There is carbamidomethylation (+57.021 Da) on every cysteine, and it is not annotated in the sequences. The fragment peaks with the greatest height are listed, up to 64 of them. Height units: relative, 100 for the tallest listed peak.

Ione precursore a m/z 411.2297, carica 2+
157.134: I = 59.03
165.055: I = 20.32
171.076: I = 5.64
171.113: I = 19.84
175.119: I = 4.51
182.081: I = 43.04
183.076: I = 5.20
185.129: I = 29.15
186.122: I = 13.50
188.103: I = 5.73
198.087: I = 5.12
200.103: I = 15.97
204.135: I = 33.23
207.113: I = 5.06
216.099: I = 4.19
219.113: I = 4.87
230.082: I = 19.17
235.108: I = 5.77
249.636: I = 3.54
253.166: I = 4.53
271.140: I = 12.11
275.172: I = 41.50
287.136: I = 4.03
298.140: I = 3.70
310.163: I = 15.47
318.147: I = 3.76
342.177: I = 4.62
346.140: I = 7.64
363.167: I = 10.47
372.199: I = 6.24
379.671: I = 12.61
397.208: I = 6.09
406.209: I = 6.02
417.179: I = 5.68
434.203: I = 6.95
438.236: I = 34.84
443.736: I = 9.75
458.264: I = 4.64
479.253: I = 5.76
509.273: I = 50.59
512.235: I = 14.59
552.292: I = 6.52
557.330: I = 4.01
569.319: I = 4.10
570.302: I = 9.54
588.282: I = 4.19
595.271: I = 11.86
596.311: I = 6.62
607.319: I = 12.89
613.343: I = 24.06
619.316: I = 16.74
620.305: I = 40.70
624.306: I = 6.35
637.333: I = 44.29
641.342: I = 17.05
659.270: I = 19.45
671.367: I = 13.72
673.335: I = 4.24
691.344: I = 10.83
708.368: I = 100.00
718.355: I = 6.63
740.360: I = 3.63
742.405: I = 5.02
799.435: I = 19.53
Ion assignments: {"y2": 204.135, "y3": 275.172, "y4": 438.236, "y5": 509.273, "y6": 637.333, "y7": 708.368, "b2": 185.129, "y2-H2O": 186.122, "y6-NH3": 620.305, "y7-NH3": 691.344, "a2": 157.134, "int. AQ": 200.103, "int. AY-CO": 207.113, "int. AY": 235.108, "int. AQA": 271.140, "int. QAY": 363.167, "int. AQAY": 434.203}
Sequences that fit:
1. IAQAYAGK (confidence 99%)
Elemental formula: C37H60N10O11; Calculated mass: 820.4443 Da; Precursor error: +0.7 ppm; Matched intensity: 53%; Backbone bonds with an ion: 6 of 7; Residues the ladder does not order: G7-K8

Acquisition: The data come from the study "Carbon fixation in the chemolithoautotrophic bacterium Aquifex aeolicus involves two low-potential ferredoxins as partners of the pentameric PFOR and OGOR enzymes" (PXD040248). Organism: Aquifex aeolicus. Recorded for this sample: strain: VF5; material: cells; medium: SME mineral medium with thiosulfate under H2/CO2; time: late exponential phase; extract: total protein extract (5% SDS), S-Trap digestion. The protease used was trypsin. Which instrument and fragmentation? Q Exactive and HCD.